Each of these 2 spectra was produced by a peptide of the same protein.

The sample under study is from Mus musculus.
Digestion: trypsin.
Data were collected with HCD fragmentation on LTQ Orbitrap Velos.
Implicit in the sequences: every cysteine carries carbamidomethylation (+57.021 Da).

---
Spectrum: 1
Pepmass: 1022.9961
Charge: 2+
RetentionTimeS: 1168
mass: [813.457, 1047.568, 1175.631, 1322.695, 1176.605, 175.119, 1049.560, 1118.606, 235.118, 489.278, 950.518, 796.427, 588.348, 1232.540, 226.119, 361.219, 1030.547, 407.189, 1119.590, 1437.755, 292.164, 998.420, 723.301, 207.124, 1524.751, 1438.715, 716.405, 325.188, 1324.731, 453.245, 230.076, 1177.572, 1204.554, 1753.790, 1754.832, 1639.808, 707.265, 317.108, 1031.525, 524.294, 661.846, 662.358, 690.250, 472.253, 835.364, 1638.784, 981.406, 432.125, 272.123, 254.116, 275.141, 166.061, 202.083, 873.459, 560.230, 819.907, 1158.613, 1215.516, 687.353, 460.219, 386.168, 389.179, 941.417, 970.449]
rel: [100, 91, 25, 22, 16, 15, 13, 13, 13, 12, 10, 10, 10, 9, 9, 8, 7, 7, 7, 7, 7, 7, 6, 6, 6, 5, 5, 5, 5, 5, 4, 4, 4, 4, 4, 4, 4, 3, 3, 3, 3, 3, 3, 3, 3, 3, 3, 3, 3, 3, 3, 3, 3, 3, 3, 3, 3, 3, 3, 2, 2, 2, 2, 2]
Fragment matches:
ion	m/z
y1	175.119
y3	361.219
y4	489.278
y5	588.348
y6	716.405
y7	813.457
y8	950.518
y9	1047.568
y9++	524.294
y10	1118.606
y11	1175.631
y12	1322.695
y12++	661.846
y14	1524.751
y15	1638.784
y15++	819.907
b2	292.164
b3	407.189
b6	723.301
b9	998.420
b11	1232.540
y4-NH3	472.253
y7-NH3	796.427
y9-NH3	1030.547
y11-NH3	1158.613
b2-NH3	275.141
b3-H2O	389.179
b9-NH3	981.406
b11-NH3	1215.516
b16-H2O	1753.790
internal NS	202.083
internal PH-CO	207.124
internal PQ	226.119
internal DN	230.076
internal PH	235.118
internal DNS	317.108
internal PQV	325.188
internal PQVQ	453.245
internal PHPQVQ	687.353
Suggested sequence: YKDNSDFGAPHPQVQSVR, probability 0.99

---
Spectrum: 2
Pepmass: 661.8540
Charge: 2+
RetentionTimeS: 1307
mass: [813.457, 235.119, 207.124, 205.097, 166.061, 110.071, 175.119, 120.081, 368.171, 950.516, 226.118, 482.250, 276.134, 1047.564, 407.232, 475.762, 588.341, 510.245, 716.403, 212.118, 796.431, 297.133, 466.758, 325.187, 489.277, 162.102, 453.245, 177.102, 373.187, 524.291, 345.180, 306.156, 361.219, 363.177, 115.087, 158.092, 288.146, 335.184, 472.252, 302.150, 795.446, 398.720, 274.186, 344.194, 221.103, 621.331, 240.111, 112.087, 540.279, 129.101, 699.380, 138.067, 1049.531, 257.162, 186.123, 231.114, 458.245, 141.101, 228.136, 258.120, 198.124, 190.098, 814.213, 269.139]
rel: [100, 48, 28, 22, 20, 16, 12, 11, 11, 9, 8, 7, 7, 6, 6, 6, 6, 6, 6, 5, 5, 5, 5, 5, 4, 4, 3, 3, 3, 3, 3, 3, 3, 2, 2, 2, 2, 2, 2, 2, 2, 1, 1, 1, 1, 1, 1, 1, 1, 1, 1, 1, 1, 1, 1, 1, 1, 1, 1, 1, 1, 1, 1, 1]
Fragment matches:
ion	m/z
y1	175.119
y2	274.186
y3	361.219
y4	489.277
y5	588.341
y6	716.403
y7	813.457
y7++	407.232
y8	950.516
y8++	475.762
y9	1047.564
y9++	524.291
b2	205.097
b3	276.134
b4	373.187
b5	510.245
y1-NH3	158.092
y2-NH3	257.162
y3-NH3	344.194
y4-NH3	472.252
y6-NH3	699.380
y7-H2O	795.446
y7-NH3	796.431
y7-NH3++	398.720
y8-H2O++	466.758
a2	177.102
a5	482.250
internal PQ-CO	198.124
internal PH-CO	207.124
internal PQ	226.118
internal QV	228.136
internal PH	235.119
internal APH	306.156
internal PQV	325.187
internal HPQ	363.177
internal PQVQ	453.245
internal PQVQS	540.279
imm H	110.071
imm R-NH3	112.087
imm F	120.081
Suggested sequence: FGAPHPQVQSVR, probability 0.99

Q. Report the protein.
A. Beta-crystallin B2 (Crybb2, P62696).

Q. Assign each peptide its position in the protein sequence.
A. YKDNSDFGAPHPQVQSVR (171-188), FGAPHPQVQSVR (177-188).

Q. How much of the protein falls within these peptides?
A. Sequence coverage: 18/205 residues, 9%.